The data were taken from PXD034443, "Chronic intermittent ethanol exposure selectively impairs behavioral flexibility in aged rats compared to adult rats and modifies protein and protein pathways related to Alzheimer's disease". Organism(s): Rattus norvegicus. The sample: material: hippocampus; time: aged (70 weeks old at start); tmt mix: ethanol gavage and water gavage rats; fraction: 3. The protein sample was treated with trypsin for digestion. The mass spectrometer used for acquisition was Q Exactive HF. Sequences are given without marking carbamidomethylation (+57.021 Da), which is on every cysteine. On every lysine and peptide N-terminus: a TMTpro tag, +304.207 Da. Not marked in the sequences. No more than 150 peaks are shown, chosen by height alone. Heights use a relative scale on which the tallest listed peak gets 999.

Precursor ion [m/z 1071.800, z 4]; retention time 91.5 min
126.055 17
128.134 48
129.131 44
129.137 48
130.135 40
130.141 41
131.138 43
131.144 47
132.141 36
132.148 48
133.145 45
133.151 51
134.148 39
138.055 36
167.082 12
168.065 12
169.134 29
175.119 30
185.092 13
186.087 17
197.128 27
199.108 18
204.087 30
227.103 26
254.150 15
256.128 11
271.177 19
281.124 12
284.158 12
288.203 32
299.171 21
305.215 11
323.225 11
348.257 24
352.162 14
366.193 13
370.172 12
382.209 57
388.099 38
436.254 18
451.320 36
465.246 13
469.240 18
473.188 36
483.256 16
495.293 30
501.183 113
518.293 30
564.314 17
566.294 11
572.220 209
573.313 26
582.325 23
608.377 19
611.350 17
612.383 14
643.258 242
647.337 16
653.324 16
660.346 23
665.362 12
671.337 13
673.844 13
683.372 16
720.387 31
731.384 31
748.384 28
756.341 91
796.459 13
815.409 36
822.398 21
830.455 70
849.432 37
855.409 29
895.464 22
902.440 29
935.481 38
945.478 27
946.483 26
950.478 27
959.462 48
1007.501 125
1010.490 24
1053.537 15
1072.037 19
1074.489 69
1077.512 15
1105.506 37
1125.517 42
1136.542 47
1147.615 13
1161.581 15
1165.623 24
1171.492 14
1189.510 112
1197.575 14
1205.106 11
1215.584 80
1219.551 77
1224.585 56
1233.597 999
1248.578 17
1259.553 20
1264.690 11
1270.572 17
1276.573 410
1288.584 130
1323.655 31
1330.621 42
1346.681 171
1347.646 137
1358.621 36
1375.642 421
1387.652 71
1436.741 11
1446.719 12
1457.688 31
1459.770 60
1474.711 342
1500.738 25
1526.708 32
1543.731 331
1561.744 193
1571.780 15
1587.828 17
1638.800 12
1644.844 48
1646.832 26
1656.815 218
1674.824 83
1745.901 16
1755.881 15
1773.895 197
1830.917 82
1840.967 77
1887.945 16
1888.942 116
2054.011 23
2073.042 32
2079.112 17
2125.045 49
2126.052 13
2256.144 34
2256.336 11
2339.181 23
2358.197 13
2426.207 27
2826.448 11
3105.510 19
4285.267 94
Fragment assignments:
175.119  y1
288.203  y2
518.293  y4
647.337  y5
748.384  y6
849.432  y7
950.478  y8
1007.501  y9
1136.542  y10
1233.597  y11
1346.681  y12
673.844  y12++
1459.770  y13
1587.828  y14
1644.844  y15
1840.967  y17
436.254  b1
573.313  b2
660.346  b3
731.384  b4
366.193  b4++
830.455  b5
945.478  b6
1105.506  b7
1219.551  b8
1276.573  b9
1375.642  b10
1474.711  b11
1561.744  b12
1674.824  b13
1773.895  b14
1830.917  b15
1887.945  b16
2256.144  b20
271.177  y2-NH3
1215.584  y11-H2O
1259.553  b9-NH3
1358.621  b10-NH3
1457.688  b11-NH3
1543.731  b12-H2O
1656.815  b13-H2O
1755.881  b14-H2O
2054.011  b18-H2O
2125.045  b19-H2O
2339.181  b21-H2O
2426.207  b22-H2O
1077.512  a7
1248.578  a9
1347.646  a10
1446.719  a11
1646.832  a13
1745.901  a14
167.082  int(PS-H2O)
169.134  int(PV-CO)
185.092  int(PS)
186.087  int(GQ)
197.128  int(PV)
199.108  int(PE-CO)
227.103  int(PE)
254.150  int(PVG)
256.128  int(PSA)
299.171  int(GQL)
382.209  int(PVGQ)
495.293  int(PVGQL)
608.377  int(PVGQLL)
305.215  tag ion
128.134  reporter
129.131  reporter
129.137  reporter
130.135  reporter
130.141  reporter
131.138  reporter
131.144  reporter
132.141  reporter
132.148  reporter
133.145  reporter
133.151  reporter
134.148  reporter
946.483  b6 isotope
2126.052  b19-H2O isotope
Interpretation: MHSAVDCNGVVSLVGGPSALTSPVGQLLPEGTTTETEIR
Confidence in the match: almost certain
Modifications: only the fixed ones; Molecular formula: C176[13C]7H304N48[15N]2O63S2; Monoisotopic mass: 4283.1738 Da; Bond coverage: 32 of 38; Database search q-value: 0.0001; Measured neutral mass: 4283.171 Da